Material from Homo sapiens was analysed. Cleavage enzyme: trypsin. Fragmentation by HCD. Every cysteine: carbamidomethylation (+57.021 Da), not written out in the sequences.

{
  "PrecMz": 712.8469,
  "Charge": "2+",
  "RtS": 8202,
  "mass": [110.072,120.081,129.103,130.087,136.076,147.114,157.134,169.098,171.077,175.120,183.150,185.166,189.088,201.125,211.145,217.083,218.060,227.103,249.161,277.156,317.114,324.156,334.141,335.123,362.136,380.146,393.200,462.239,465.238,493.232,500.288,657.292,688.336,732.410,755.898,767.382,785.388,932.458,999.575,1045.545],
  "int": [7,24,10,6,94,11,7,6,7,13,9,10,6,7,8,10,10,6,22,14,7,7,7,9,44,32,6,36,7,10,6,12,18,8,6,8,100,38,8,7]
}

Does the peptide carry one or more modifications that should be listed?
Yes. Present: deamidation on N1.

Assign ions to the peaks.
785.388 (y7), 136.076 (imm Y), 362.136 (b3-H2O), 932.458 (y8), 462.239 (y4), 380.146 (b3), 120.081 (imm F), 249.161 (YI-CO internal), 688.336 (y6), 277.156 (YI internal), 147.114 (y1), 129.103 (y1-H2O), 493.232 (b4), 217.083 (b2), 767.382 (y7-H2O), 324.156 (PPE internal), 1045.545 (y9), 465.238 (a4), 189.088 (a2), 393.200 (y7^2), 227.103 (PE internal), 130.087 (y1-NH3)

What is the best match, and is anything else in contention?
N(+0.98)TYIFPPEPSMK, probability 99%

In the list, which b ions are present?
b2, b3 and b4.

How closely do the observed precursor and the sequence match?
Calc. m/z 712.8420, error +6.9 ppm.

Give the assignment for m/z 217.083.
Identity of m/z 217.083: b2 - the first 2 residues (NT), charge 1+.